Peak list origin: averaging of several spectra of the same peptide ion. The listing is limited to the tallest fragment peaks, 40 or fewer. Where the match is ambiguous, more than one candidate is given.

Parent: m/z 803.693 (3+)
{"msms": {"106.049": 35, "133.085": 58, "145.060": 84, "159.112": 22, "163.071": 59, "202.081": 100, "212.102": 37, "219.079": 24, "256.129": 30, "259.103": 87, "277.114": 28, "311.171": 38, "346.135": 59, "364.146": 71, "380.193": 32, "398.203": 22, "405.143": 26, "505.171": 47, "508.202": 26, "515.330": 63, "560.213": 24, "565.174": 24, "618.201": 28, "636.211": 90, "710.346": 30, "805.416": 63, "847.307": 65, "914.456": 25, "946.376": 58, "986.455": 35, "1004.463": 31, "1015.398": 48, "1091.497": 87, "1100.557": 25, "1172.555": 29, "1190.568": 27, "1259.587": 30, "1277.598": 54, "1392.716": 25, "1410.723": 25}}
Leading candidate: MSGEC[Carbamidomethyl]APNVSVSVSTSHTTISGGGS (99%)
Chemical formula: C95H157N29O40S2; Theoretical neutral mass: 2408.0584 Da; Matched intensity: 72%; Bonds covered: 14 of 24; Species: Homo sapiens; Order not fixed by the main ion series: M1-S2, G3-E4, P7-N8, S10-V11, T15-I20
Marked peaks:
m/z 202.081: y3-H2O
m/z 636.211: b6
m/z 259.103: y4-H2O
m/z 1091.497: y12
m/z 145.060: y2-H2O
m/z 364.146: y5
m/z 847.307: b8
m/z 346.135: y5-H2O
m/z 163.071: y2
m/z 946.376: b9
m/z 1277.598: y14
m/z 1015.398: b10-H2O
m/z 311.171: internal-PNV
m/z 212.102: internal-PN
m/z 106.049: y1
m/z 986.455: y11-H2O
m/z 1004.463: y11
m/z 1259.587: y14-H2O
m/z 1172.555: y13-H2O
m/z 277.114: y4
m/z 618.201: b6-H2O
m/z 1190.568: y13
m/z 405.143: b4
m/z 219.079: b2
m/z 565.174: b5
m/z 398.203: internal-PNVS

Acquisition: Origin (species): Homo sapiens. Dissociation method: HCD.